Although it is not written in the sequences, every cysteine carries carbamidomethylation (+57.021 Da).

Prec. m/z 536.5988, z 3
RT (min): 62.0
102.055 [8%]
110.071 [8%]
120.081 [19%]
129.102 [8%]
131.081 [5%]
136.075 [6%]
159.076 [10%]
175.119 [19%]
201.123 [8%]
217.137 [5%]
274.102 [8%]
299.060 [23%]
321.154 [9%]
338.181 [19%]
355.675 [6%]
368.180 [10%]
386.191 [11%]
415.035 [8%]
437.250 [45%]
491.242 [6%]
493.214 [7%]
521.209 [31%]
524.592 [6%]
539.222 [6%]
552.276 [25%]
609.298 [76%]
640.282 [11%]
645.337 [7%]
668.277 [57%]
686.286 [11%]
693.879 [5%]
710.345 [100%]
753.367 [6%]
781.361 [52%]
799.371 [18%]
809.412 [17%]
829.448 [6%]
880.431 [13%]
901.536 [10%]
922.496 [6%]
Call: EGNTHFLVTGDVYR
Estimated probability: 0.99
Modified residues: none; Theoretical neutral mass: 1606.7740 Da; Share of listed intensity explained: 83%; Bonds covered: 9 of 13; Source protein: phenylalanine--tRNA ligase (AXG93_4102s1080, A0A176VW54); Residues: 202-215; Taxon: Marchantia polymorpha
Peaks accounted for: 102.055 a1 | 110.071 imm(H) | 120.081 imm(F) | 136.075 imm(Y) | 159.076 a2 | 175.119 y1 | 201.123 internal-VT | 274.102 internal-TGD | 321.154 y2-NH3 | 338.181 y2 | 355.675 y6(2+) | 437.250 y3 | 491.242 b9-H2O(2+) | 521.209 b5-H2O | 539.222 b5 | 552.276 y4 | 609.298 y5 | 645.337 y11-H2O(2+) | 668.277 b6-H2O | 686.286 b6 | 710.345 y6 | 781.361 b7-H2O | 799.371 b7 | 809.412 y7 | 880.431 b8-H2O | 922.496 y8

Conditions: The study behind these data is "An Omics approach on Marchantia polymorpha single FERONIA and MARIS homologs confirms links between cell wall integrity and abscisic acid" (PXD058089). Origin (species): Marchantia polymorpha. The proteins underwent trypsin digestion. The measurements used Q Exactive Plus as the mass spectrometer and HCD for fragmentation.